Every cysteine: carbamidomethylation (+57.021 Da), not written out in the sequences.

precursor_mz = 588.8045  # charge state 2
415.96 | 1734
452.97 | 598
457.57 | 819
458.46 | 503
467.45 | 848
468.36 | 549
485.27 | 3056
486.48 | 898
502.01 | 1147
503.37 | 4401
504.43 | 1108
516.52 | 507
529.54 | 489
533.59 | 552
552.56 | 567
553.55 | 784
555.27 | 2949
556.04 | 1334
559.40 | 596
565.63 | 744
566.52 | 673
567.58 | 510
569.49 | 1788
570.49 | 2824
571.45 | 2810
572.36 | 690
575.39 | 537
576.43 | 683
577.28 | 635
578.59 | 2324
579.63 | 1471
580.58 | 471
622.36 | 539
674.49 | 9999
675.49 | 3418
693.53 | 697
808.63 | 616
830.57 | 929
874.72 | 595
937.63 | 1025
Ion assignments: -
First choice: no reliable match
Measured neutral mass: 1175.594 Da

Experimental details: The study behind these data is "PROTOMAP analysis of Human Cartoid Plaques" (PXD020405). The sample was prepared from Homo sapiens. The study compares the proteome of ruptured (ulcerated) regions of human carotid atherosclerotic plaques with stable plaque tissue from the same specimens, using the PROTOMAP approach. The digesting enzyme was trypsin. Precursors were fragmented using CID. MS2 resolution: low (0.5 m/z tolerance).